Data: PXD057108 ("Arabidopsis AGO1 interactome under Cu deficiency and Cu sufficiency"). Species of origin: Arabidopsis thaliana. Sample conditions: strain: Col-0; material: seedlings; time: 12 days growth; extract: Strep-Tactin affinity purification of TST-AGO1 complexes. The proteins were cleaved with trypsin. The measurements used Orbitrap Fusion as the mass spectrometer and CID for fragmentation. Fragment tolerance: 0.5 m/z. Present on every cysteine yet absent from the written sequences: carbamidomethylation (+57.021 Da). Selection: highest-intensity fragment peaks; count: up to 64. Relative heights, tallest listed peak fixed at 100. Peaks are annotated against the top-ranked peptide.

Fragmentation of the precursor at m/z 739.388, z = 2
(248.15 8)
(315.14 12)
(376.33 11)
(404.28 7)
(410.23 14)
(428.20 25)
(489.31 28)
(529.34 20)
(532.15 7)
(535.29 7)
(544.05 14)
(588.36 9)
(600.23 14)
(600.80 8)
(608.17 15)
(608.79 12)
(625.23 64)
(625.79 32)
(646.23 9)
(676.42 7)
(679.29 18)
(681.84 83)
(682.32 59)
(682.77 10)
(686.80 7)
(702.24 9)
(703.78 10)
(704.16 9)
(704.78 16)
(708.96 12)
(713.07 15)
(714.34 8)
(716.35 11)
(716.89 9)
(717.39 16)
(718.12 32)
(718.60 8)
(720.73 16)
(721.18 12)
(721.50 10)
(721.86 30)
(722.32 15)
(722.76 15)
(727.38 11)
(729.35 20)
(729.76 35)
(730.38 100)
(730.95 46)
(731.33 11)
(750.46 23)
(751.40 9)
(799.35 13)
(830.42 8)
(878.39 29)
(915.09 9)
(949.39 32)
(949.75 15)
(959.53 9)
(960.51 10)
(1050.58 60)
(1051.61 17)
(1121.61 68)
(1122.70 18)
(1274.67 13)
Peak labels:
315.14,y(3)-H2O
404.28,y(4)
410.23,b(4)-H2O
428.20,b(4)
529.34,b(5)
532.15,y(5)
600.23,b(6)
625.23,y(12)^2+
679.29,y(6)
681.84,y(13)^2+
730.38,precursor-H2O^2+
750.46,y(7)
751.40,y(7) iso1
799.35,b(8)
878.39,y(8)
949.39,y(9)
1050.58,y(10)
1051.61,y(10) iso1
1121.61,y(11)
1122.70,y(11) iso1
1274.67,b(12)
Ranked matches: {"DLKATAQAFQAEGK": "near certain, 99%"}
Calculated monoisotopic mass: 1476.7573 Da
Intensity explained: 49%
Backbone bonds with an ion: 11 of 13
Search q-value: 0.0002
Observed mass: 1476.761 Da
Order not fixed by the main ion series: A11-E12, G13-K14